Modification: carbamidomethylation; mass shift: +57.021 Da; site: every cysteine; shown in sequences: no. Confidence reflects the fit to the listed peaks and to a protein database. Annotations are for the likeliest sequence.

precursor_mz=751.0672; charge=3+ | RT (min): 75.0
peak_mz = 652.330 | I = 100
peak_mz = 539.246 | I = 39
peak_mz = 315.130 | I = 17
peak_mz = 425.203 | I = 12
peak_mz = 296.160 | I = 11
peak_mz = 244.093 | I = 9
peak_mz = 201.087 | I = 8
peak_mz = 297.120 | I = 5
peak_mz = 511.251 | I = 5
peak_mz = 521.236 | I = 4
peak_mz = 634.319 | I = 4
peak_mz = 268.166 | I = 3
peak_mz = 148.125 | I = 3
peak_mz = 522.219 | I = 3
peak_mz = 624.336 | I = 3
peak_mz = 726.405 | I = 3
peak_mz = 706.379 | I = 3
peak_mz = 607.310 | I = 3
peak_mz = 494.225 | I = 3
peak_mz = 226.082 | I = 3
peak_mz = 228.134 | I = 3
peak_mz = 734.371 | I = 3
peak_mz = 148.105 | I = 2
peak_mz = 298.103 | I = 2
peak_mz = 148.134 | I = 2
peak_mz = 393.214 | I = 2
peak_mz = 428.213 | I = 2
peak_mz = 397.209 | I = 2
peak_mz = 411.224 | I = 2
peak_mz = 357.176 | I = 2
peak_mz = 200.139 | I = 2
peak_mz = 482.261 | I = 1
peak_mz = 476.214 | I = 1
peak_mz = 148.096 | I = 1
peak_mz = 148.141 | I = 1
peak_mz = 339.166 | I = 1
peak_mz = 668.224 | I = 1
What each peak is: 726.405 y6, 296.160 b3, 425.203 b4, 539.246 b5, 652.330 b6, 607.310 y11-H2O^2, 521.236 b5-H2O, 522.219 b5-NH3, 634.319 b6-H2O, 734.371 b7-NH3, 268.166 a3, 397.209 a4, 511.251 a5, 624.336 a6, 200.139 int. NL-CO, 201.087 int. AE, 226.082 int. EN-H2O, 228.134 int. NL, 244.093 int. EN, 297.120 int. AEN-H2O, 315.130 int. AEN, 339.166 int. ENL-H2O, 357.176 int. ENL, 428.213 int. LAEN
ID: [-17.0265]-QLAENLVVIGGTSM[+15.9949]LPGFLHR (90%)
Formula: C101H163N27O29S
Backbone bonds with an ion: 5 of 20
Source protein: Actin-related protein 10 (ACTR10, Q9NZ32)
Species: Homo sapiens
Observed mass: 2250.180 Da
Order not fixed by the main ion series: Q1-A3, V7-L15, P16-R21

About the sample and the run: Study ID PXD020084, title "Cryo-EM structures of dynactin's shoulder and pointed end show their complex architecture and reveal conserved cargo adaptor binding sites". The material is from Homo sapiens. Recorded for this sample: run type: fraction series; material: purified dynactin complex from brain; treatment: BS3 crosslinking; dose: 1.5 mM BS3; time: 2 hours crosslinking at 4 °C; extract: peptide size exclusion crosslink enrichment; fraction: SEC fraction 10. Enzyme: trypsin. Acquisition was done on Orbitrap Fusion Lumos.